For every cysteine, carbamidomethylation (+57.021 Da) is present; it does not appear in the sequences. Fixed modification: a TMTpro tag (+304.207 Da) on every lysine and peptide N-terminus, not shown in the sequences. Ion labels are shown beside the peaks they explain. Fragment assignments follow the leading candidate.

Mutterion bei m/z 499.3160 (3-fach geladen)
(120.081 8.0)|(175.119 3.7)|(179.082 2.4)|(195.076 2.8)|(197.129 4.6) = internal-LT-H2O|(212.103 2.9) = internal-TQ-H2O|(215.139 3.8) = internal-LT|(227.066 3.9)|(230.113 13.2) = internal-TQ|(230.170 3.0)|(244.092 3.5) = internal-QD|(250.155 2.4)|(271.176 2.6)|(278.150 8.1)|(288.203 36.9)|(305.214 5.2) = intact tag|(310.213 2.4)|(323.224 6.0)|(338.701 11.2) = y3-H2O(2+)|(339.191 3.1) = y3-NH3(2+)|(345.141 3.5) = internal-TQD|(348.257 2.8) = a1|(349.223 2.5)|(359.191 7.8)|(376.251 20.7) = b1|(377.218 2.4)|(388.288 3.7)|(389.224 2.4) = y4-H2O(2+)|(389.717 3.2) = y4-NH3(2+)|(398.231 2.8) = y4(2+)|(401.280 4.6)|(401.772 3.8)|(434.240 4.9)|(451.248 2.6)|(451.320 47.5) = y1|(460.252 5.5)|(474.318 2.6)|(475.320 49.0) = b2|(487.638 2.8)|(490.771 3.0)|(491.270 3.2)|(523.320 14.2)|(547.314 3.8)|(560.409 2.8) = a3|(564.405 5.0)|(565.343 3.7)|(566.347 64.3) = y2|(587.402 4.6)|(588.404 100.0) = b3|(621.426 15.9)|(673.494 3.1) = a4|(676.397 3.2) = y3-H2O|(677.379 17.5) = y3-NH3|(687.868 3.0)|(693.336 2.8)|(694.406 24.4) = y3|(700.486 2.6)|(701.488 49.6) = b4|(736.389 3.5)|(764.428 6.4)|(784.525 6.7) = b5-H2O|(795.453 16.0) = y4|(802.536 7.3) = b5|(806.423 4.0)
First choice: AVLLTQDK
Probability: 99%
Not ruled out: none in contention
Calculated monoisotopic mass: 1494.9267 Da
Precursor error: -0.3 ppm
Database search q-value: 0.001
Source protein: tRNA (guanine(6)-N(2))-methyltransferase THUMP3 (Thumpd3, P97770)
Protein positions: 443-450
Species: Mus musculus

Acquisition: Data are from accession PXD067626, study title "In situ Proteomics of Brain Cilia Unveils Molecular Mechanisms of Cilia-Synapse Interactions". The origin of the sample is Mus musculus. Streptavidin bead enrichment of biotinylated proteins, on-bead trypsin digestion, TMTpro labelling, pooling, high-pH reversed-phase fractionation (6 or 12 fractions); nanoLC on Accucore C18 with FAIMS on Orbitrap Exploris 480 or Ascend, HCD MS2. The sample: extract: streptavidin-enriched biotinylated proteins; fraction: fraction 8. Digestion protease: trypsin. Which fragmentation method? HCD.